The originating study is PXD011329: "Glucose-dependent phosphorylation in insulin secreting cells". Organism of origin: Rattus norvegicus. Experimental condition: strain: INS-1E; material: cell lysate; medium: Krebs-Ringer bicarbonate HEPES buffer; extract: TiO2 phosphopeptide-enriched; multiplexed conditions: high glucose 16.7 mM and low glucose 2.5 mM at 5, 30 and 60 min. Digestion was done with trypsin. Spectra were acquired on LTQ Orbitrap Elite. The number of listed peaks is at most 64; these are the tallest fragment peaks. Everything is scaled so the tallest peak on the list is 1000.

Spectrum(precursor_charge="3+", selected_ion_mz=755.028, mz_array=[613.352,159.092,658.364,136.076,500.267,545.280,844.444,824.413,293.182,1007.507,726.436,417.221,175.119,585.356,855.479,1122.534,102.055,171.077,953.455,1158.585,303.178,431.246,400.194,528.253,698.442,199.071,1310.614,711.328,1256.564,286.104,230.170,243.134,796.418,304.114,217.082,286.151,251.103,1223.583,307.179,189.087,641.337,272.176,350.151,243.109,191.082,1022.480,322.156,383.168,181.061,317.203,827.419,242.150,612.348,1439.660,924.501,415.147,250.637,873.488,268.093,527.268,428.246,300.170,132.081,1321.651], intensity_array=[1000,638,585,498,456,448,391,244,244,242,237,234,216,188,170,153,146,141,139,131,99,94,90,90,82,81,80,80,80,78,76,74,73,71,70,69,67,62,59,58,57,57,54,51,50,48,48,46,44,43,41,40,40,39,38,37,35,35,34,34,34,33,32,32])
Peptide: (+229.16)-SNS(+79.97)LLESTDYWLQNQR
Chance of being right: 99%
Mods: a TMT 6/10/11-plex tag on the N-terminus and phosphorylation on S3; Molecular formula: C92[13C]4H149N25[15N]O35P; Theoretical neutral mass: 2262.0521 Da; Explained intensity: 88%; Cleavages seen: 14 of 15; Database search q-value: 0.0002; Neutral mass: 2262.062 Da
Assigned peaks: imm. E at 102.06, imm. Y at 136.08, imm. W at 159.09, int. ST-H2O at 171.08, y1 at 175.12, int. ST at 189.09, int. ES-H2O at 199.07, int. ES at 217.08, whole tag at 230.17, int. LQ at 242.15, int. QN at 243.11, int. LE at 243.13, int. WL-CO at 272.18, int. STD-H2O at 286.10, y2-NH3 at 286.15, int. WL at 300.17, y2 at 303.18, int. STD at 304.11, b1 at 317.20, int. YW-CO at 322.16, int. YW at 350.15, y3-NH3 at 400.19, y3 at 417.22, b2 at 431.25, b3-H3PO4 at 500.27, y4-H2O at 527.27, y4-NH3 at 528.25, y4 at 545.28, b4-H3PO4 at 613.35, y5-NH3 at 641.34, y5 at 658.36, b4 at 711.33, b5-H3PO4 at 726.44, a5 at 796.42, b5 at 824.41, y6-NH3 at 827.42, y6 at 844.44, b6-H3PO4 at 855.48, b6 at 953.46, y7 at 1007.51, b7-H2O at 1022.48, y8 at 1122.53, b9-H3PO4 at 1158.59, y9 at 1223.58, b9 at 1256.56, y10 at 1310.61, b10-H3PO4 at 1321.65, y11 at 1439.66